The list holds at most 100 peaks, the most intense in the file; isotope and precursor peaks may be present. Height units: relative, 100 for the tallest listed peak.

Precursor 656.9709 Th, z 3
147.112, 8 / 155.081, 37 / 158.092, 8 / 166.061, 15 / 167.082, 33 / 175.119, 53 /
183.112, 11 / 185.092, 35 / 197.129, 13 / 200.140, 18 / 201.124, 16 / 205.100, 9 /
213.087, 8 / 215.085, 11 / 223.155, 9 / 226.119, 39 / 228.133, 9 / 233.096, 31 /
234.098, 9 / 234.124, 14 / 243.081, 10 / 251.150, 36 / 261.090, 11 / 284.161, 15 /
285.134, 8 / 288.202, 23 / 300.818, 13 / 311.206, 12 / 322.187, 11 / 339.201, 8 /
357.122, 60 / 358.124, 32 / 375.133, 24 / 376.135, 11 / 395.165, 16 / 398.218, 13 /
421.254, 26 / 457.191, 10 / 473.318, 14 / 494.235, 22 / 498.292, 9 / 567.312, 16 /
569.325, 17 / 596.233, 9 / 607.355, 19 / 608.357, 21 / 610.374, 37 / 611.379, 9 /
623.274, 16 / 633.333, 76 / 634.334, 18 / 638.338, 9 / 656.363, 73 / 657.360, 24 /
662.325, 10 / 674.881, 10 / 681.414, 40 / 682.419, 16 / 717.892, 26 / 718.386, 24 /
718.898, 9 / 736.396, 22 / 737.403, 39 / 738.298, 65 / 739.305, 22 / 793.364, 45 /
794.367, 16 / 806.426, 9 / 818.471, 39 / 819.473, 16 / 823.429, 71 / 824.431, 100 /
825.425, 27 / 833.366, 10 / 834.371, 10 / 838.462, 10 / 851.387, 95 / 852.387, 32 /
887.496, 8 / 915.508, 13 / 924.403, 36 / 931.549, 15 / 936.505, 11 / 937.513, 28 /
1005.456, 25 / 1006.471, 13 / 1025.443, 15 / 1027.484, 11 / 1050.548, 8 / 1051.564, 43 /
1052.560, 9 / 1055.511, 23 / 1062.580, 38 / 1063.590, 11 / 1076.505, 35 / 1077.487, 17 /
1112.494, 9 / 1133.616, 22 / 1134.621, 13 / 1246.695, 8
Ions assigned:
- 633.333: y(5)
- 175.119: y(1)
- 793.364: y(6)
- 924.403: y(7)
- 421.254: y(3)
- 634.334: y(5) M+1
- 569.325: b(6)
- 794.367: y(6) M+1
- 284.161: b(3)
- 1025.443: y(8)
- 197.129: b(2)
- 322.187: y(2)
- 1027.484: b(10)-H2O
- 498.292: b(5)
- 1112.494: y(9)
- 158.092: y(1)-NH3
Matches:
1) VPSTIAC[Carbamidomethyl]QSTMC[Carbamidomethyl]PDVFR (secure, 99%)
Molecular formula: C82H133N23O27S3
Calculated mass: 1967.8903 Da
Bond coverage: 12 of 16
Protein: Alanine--glyoxylate aminotransferase 2, mitochondrial (Agxt2, Q64565)
Residues: 215-231
Species: Rattus norvegicus
Neutral mass: 1967.891 Da
Order not shown by the fragments: V1-P2, T4-I5, C7-Q8, P13-D14
Likely also present: EMNLSETAFIR (2+), giving b(2) 261.090, y(2) 288.202, b(3) 375.133, y(5) 607.355, y(6) 736.396, y(7) 823.429, y(9) 1050.548

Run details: Sample: Rattus norvegicus. The peptides come from proteins digested with trypsin. Mass spectrometer: Q Exactive. Fragmentation method: HCD.